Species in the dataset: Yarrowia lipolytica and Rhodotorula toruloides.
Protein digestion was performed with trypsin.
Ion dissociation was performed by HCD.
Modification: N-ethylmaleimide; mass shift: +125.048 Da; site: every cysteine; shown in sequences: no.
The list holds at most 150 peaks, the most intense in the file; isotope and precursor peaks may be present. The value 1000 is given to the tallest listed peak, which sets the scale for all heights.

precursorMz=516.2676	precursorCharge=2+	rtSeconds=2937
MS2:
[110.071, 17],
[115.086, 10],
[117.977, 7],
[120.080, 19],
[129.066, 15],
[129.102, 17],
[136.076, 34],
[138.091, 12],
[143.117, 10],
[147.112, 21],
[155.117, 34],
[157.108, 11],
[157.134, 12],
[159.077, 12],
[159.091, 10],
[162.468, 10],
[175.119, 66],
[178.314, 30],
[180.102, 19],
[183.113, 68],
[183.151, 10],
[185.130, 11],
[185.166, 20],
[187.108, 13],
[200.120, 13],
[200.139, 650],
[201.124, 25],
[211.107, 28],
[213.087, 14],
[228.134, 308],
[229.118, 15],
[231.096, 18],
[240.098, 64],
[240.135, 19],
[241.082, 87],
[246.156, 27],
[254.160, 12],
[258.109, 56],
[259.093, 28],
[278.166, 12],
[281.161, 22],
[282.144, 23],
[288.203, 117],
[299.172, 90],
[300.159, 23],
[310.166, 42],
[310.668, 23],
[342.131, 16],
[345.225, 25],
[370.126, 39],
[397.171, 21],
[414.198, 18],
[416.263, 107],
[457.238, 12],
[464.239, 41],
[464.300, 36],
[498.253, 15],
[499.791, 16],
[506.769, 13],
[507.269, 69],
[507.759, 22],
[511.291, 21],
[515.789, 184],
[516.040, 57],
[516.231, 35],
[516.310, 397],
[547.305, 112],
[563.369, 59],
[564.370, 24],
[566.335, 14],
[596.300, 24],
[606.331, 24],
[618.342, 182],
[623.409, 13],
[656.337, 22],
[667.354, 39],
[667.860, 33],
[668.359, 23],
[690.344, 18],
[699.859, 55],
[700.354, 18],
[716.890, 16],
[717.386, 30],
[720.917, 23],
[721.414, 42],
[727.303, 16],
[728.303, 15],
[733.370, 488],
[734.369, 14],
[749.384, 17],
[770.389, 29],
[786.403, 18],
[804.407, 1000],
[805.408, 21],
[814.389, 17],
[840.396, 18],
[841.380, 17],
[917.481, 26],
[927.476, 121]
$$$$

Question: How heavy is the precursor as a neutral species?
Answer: The value is 1030.521 Da, the product of (m/z − 1.00728) and 2.

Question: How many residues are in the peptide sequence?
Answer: 10 residues long.

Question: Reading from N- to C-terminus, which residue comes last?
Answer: R (arginine).

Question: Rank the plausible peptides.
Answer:
#1 NLADAMAVAR (0.99)

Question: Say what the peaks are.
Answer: 175.119 = y1, 246.156 = y2, 345.225 = y3, 416.263 = y4, 547.305 = y5, 618.342 = y6, 733.370 = y7, 804.407 = y8, 917.481 = y9, 228.134 = b2, 299.172 = b3, 414.198 = b4, 157.108 = y1-H2O, 786.403 = y8-H2O, 211.107 = b2-NH3, 281.161 = b3-H2O, 282.144 = b3-NH3, 397.171 = b4-NH3, 840.396 = b9-NH3, 200.139 = a2, 507.269 = precursor-H2O 2+, 507.759 = precursor-NH3 2+, 157.134 = LA-CO internal, 185.130 = LA internal, 258.109 = ADA internal, 300.159 = LAD internal, 734.369 = y7 13C, 805.408 = y8 13C

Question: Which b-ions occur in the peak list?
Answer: b2, b3 and b4.

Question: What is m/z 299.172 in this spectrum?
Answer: m/z: 299.172 | Ion: b3 | Description: the first 3 residues (NLA), charge 1+

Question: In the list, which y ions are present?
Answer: y1, y2, y3, y4, y5, y6, y7, y8 and y9.